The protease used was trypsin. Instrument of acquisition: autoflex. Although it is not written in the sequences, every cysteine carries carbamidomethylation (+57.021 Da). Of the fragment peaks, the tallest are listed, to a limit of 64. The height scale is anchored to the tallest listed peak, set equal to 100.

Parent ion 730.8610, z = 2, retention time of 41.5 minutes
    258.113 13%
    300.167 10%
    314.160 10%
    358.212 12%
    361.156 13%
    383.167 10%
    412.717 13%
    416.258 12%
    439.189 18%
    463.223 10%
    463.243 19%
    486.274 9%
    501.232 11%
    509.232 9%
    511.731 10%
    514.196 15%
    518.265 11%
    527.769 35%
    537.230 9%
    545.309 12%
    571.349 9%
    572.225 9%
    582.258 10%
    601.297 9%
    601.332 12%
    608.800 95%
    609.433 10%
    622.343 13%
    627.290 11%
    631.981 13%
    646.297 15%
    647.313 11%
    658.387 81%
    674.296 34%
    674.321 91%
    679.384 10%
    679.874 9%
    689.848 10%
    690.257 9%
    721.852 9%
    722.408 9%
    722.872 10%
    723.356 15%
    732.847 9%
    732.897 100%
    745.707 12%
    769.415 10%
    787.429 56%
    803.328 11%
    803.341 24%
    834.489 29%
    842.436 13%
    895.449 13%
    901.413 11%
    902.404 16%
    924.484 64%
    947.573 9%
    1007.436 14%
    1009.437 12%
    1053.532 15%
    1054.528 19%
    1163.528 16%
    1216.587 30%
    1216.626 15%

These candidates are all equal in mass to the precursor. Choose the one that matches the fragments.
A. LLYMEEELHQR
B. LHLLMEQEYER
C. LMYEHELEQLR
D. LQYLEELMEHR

(C)

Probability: 0.99
Peak assignments:
y_9^2: 608.800
y_10^2: 674.321
y_5: 658.387
y_7: 924.484
y_6: 787.429
b_5: 674.296
y_9: 1216.587
b_6: 803.341
y_8 13C: 1054.528
a_5: 646.297
y_8: 1053.532
y_3: 416.258
y_4: 545.309
y_8-H2O^2: 518.265
y_6-H2O: 769.415
int EHEL: 509.232
b_4: 537.230
precursor-H2O^2: 721.852